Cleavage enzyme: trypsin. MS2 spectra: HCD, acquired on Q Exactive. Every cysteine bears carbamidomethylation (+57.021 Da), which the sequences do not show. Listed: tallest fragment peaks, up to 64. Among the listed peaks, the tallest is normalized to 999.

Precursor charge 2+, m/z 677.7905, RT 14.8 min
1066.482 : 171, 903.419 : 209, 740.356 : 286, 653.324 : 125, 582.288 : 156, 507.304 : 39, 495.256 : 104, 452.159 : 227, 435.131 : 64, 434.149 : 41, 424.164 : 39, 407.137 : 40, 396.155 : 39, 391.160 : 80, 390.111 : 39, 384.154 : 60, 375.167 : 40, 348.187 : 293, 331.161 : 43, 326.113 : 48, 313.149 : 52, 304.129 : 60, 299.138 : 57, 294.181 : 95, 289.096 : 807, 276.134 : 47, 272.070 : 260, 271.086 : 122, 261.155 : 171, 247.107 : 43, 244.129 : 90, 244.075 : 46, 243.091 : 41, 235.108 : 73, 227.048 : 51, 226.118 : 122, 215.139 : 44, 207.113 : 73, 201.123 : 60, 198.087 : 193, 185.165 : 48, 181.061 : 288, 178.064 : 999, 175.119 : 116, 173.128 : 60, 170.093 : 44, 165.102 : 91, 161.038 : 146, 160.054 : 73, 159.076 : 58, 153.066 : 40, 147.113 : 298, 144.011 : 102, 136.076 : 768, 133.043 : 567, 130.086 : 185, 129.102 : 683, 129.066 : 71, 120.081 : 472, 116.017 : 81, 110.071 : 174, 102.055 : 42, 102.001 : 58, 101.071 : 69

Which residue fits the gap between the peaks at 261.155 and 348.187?
Gap: 87.032 | Match: serine (S) | Residue mass: 87.032

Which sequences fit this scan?
CQYYSASFSNK
Posterior probability: 99%
Other possibilities: none in contention

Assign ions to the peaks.
101.07 -> immonium Q, 120.08 -> immonium F, 129.10 -> y1-18, 130.09 -> y1-17, 133.04 -> a1, 136.08 -> immonium Y, 147.11 -> y1, 159.08 -> int. SA, 207.11 -> int. SF-28, 235.11 -> int. SF, 244.13 -> y2-17, 261.16 -> y2, 271.09 -> b2-18, 272.07 -> b2-17, 289.10 -> b2, 331.16 -> y3-17, 348.19 -> y3, 424.16 -> a3, 434.15 -> b3-18, 435.13 -> b3-17, 452.16 -> b3, 495.26 -> y4, 582.29 -> y5, 653.32 -> y6, 740.36 -> y7, 903.42 -> y8, 1066.48 -> y9

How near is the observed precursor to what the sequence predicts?
The error is +0.4 ppm, given a calculated m/z of 677.7903.

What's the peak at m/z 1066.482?
The identity of the m/z 1066.482 peak is y9: the last 9 residues (YYSASFSNK), charge 1+.

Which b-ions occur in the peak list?
b2 and b3.

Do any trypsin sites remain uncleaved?
None were missed.